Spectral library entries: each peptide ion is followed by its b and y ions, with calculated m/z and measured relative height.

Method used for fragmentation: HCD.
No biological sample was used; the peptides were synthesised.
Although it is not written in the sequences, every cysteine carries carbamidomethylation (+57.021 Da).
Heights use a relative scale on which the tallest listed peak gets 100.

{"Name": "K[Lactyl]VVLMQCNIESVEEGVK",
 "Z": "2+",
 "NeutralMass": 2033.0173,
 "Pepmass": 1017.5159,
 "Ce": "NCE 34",
 "x": [147.113, 246.181, 300.192, 303.203, 399.260, 432.245, 512.344, 561.288, 660.356, 747.388, 771.443, 876.431, 1103.558],
 "abundance": [23, 6, 100, 14, 66, 11, 13, 17, 8, 27, 8, 29, 14],
 "annotation": ["y1", "y2", "b2", "y3", "b3", "y4", "b4", "y5", "y6", "y7", "b6", "y8", "y10"]}

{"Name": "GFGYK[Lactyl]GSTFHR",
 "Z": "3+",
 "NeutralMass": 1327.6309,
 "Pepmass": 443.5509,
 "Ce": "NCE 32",
 "x": [156.593, 175.119, 205.097, 230.127, 262.119, 280.651, 312.178, 324.167, 352.677, 452.735, 459.246, 534.267, 560.294, 562.778, 625.298, 636.312, 647.326, 704.347, 904.464],
 "abundance": [3, 39, 36, 5, 8, 4, 27, 3, 8, 59, 24, 12, 20, 38, 3, 1, 19, 100, 25],
 "annotation": ["y2++", "y1", "b2", "y3++", "b3", "y4++", "y2", "y5++", "y6++", "y7++", "y3", "y8++", "y4", "y9++", "b5", "y10++", "y5", "y6", "y7"]}

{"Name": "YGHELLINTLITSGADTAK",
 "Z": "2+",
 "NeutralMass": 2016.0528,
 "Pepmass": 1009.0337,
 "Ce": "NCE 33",
 "x": [147.113, 218.150, 319.198, 358.151, 434.225, 487.194, 505.262, 562.283, 600.278, 649.315, 713.362, 750.363, 826.446, 863.447, 976.531, 1077.579, 1154.620, 1191.622, 1304.706, 1417.790, 1530.874, 1659.916],
 "abundance": [26, 14, 19, 94, 12, 100, 12, 37, 87, 27, 78, 75, 45, 35, 22, 27, 18, 48, 54, 29, 24, 14],
 "annotation": ["y1", "y2", "y3", "b3", "y4", "b4", "y5", "y6", "b5", "y7", "b6", "y8", "b7", "y9", "y10", "y11", "b10", "y12", "y13", "y14", "y15", "y16"]}

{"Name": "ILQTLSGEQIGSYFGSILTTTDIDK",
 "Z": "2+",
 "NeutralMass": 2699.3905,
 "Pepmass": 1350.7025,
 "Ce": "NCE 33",
 "x": [147.113, 227.175, 262.140, 355.234, 375.224, 456.282, 490.251, 569.366, 591.298, 692.346, 793.394, 842.462, 906.478, 970.520, 1019.562, 1106.594, 1163.615, 1310.684, 1473.747, 1560.779, 1617.801, 1730.885],
 "abundance": [18, 38, 33, 28, 20, 47, 30, 16, 44, 57, 81, 20, 100, 17, 24, 17, 51, 47, 23, 23, 59, 30],
 "annotation": ["y1", "b2", "y2", "b3", "y3", "b4", "y4", "b5", "y5", "y6", "y7", "b8", "y8", "b9", "y9", "y10", "y11", "y12", "y13", "y14", "y15", "y16"]}

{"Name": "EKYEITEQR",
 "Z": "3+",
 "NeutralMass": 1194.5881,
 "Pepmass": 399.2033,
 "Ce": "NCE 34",
 "x": [175.119, 211.108, 258.145, 267.138, 303.178, 421.208, 432.220, 533.268, 550.251, 646.352, 663.335, 775.394, 938.458],
 "abundance": [45, 1, 14, 2, 85, 14, 67, 100, 13, 6, 2, 2, 1],
 "annotation": ["y1", "b3++", "b2", "y4++", "y2", "b3", "y3", "y4", "b4", "y5", "b5", "y6", "y7"]}

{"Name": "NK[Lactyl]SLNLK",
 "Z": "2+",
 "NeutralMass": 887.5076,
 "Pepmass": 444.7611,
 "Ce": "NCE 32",
 "x": [147.113, 244.166, 260.197, 315.166, 371.708, 374.240, 387.740, 402.198, 487.324, 515.282, 574.356, 629.325, 742.409, 774.472],
 "abundance": [28, 1, 21, 59, 1, 21, 14, 5, 20, 4, 100, 3, 1, 15],
 "annotation": ["y1", "y4++", "y2", "b2", "b6++", "y3", "y6++", "b3", "y4", "b4", "y5", "b5", "b6", "y6"]}

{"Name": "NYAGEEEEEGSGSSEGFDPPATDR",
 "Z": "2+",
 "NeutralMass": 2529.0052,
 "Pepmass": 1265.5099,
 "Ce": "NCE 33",
 "x": [175.119, 278.114, 349.151, 391.194, 559.283, 656.336, 771.363, 975.453, 1104.496, 1191.528, 1335.581, 1422.613, 1479.635],
 "abundance": [9, 6, 5, 5, 5, 100, 3, 4, 3, 2, 3, 3, 4],
 "annotation": ["y1", "b2", "b3", "y3", "y5", "y6", "y7", "y9", "y10", "y11", "y13", "y14", "y15"]}

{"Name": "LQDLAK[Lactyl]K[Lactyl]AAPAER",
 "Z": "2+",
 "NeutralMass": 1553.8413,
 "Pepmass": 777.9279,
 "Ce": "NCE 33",
 "x": [175.119, 242.150, 304.162, 357.177, 472.251, 506.787, 543.289, 614.326, 626.351, 814.442, 1012.567, 1014.558, 1085.595, 1313.706],
 "abundance": [100, 24, 7, 11, 31, 11, 18, 35, 11, 26, 82, 28, 31, 22],
 "annotation": ["y1", "b2", "y2", "b3", "y4", "b8++", "y5", "y6", "b11++", "y7", "b8", "y8", "y9", "y11"]}

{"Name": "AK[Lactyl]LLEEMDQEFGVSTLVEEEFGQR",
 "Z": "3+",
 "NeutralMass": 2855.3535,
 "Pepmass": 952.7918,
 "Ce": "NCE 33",
 "x": [175.119, 272.160, 303.178, 360.199, 385.245, 498.329, 507.267, 627.371, 630.295, 636.310, 756.414, 765.353, 887.454, 894.395, 993.464, 1002.481, 1106.548, 1130.540, 1207.595, 1259.582, 1294.627, 1393.696, 1450.717, 1463.672, 1562.741, 1597.786],
 "abundance": [26, 60, 4, 21, 46, 12, 34, 13, 15, 14, 24, 36, 13, 84, 100, 10, 29, 7, 19, 22, 58, 7, 20, 7, 5, 5],
 "annotation": ["y1", "b2", "y2", "y3", "b3", "b4", "y4", "b5", "b10++", "y5", "b6", "y6", "b7", "y7", "y8", "b8", "y9", "b9", "y10", "b10", "y11", "y12", "y13", "b12", "b13", "y14"]}